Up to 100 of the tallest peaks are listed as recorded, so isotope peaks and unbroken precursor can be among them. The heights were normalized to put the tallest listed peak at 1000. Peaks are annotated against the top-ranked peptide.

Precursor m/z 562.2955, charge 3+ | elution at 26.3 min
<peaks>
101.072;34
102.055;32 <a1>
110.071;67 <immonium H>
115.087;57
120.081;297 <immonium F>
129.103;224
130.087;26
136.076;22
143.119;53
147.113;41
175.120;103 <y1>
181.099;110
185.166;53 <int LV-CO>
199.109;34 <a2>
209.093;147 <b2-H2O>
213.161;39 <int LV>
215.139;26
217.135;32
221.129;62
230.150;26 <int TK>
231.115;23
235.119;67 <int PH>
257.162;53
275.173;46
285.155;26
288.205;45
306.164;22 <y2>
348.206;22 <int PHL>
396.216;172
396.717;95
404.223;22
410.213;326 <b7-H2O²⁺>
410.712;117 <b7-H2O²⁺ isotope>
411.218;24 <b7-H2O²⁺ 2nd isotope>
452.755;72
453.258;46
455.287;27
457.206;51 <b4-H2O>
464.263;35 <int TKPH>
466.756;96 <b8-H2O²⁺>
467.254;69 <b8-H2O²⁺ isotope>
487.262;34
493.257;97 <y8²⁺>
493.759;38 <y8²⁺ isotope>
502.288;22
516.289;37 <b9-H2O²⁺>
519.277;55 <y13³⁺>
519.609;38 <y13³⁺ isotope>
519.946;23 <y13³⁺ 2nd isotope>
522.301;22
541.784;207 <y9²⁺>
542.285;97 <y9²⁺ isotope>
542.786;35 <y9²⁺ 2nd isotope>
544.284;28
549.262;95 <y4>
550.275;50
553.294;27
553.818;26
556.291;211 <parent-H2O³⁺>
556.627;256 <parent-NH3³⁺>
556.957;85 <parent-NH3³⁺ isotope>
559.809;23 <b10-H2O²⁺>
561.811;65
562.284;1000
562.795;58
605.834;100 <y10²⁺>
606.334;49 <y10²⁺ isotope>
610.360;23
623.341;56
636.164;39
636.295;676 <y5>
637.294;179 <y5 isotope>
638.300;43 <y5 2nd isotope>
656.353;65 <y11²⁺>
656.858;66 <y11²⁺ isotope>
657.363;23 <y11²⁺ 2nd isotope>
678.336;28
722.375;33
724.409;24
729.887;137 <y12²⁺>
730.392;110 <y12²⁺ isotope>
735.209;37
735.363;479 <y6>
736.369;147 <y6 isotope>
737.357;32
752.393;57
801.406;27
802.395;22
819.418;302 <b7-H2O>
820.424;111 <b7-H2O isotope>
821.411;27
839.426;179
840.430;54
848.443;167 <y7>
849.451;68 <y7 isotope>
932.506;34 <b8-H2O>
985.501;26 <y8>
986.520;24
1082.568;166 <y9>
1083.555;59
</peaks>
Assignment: EPFTKPHLVSGWMR
ID confidence: very strong, 99%
Other contenders: -
Molecular formula: C78H117N21O19S; Error: +5.4 ppm; Intensity explained: 64%; Cleavages seen: 12 of 13; Source protein: Fructose-1,6-bisphosphate aldolase/phosphatase (fbp, A0A1M6EZI1); Position in protein: 251-264; Observed mass: 1683.865 Da; Termini: one end was not made by the enzyme; Order taken from the database: G11-W12

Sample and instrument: The sample comes from Desulfofundulus sp. TPOSR. The sample: strain: TPOSR (DSM 110707); genome: GCF_011393055.1; material: cells; treatment: lactate (20 mM) as electron donor; time: mid-exponential phase. The enzyme used for digestion was trypsin. The instrument in this experiment was Orbitrap Exploris 480; ions were fragmented by HCD.